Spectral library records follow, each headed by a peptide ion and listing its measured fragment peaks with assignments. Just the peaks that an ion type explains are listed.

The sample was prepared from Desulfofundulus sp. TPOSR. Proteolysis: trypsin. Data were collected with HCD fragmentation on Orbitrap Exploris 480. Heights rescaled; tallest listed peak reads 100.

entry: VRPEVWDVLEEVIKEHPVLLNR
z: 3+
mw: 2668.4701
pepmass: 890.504
Mz: [239.151, 256.178, 424.758, 553.331, 609.869, 676.849, 677.350, 711.454, 723.923, 848.516, 882.458, 884.500, 884.834, 911.485, 977.553, 980.026, 981.505, 1094.608, 1105.657, 1207.657, 1218.736, 1223.652, 1352.702, 1451.761, 1564.860]
I: [17, 13, 12, 18, 13, 22, 27, 100, 15, 50, 41, 14, 30, 30, 46, 29, 36, 15, 47, 25, 13, 19, 20, 21, 14]
annotation: ["b2-NH3", "b2", "y7 2+", "y9 2+", "y10 2+", "b11 2+", "b11 2+ 13C", "y6", "y12 2+", "y7", "b7", "prec-H2O 3+", "prec-NH3 3+", "b15 2+", "y8", "b16 2+", "b8", "b9", "y9", "y20 2+", "y10", "b10", "b11", "b12", "b13"]
Probability: 0.99

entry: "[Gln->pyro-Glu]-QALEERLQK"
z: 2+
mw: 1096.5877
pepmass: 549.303
Mz: [101.072, 102.055, 129.103, 130.087, 147.113, 155.083, 215.141, 243.137, 257.164, 258.147, 268.169, 296.162, 337.208, 401.730, 425.205, 458.271, 540.296, 540.792, 544.358, 655.399, 656.366, 673.403, 710.352, 784.440, 785.423, 795.445, 802.446, 823.433, 923.500, 951.497]
I: [21, 23, 100, 25, 51, 12, 11, 18, 11, 15, 14, 23, 14, 18, 10, 31, 27, 41, 28, 11, 20, 66, 48, 17, 29, 24, 56, 48, 22, 70]
annotation: ["Imm-Q", "Imm-E", "y1-H2O", "y1-NH3", "y1", "a2", "internal-LE-CO", "internal-LE", "y2-H2O", "y2-NH3", "a3", "b3", "y5 2+", "y6 2+", "b4", "y7 2+", "prec-H2O 2+", "prec-NH3 2+", "y4", "y5-H2O", "y5-NH3", "y5", "b6", "y6-H2O", "y6-NH3", "a7", "y6", "b7", "a8", "b8"]
Probability: 0.99

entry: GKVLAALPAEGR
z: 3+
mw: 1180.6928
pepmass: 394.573
Mz: [169.098, 175.120, 185.130, 186.124, 213.161, 232.141, 256.168, 265.141, 267.183, 284.198, 285.195, 298.141, 355.235, 361.185, 369.252, 398.278, 432.222, 469.315, 512.248, 512.354, 522.345, 529.275, 540.352, 653.437]
I: [5, 5, 2, 4, 2, 14, 4, 53, 2, 3, 2, 2, 5, 14, 2, 2, 34, 8, 4, 6, 4, 100, 37, 7]
annotation: ["b2-NH3", "y1", "internal-LA", "b2", "internal-VL", "y2", "internal-LAA", "y5 2+", "b3-H2O", "internal-VLA", "b3", "internal-PAE", "internal-VLAA", "y3", "internal-LAAL", "b4", "y4", "b5", "y5-NH3", "a6", "b6-H2O", "y5", "b6", "b7"]
Probability: 0.99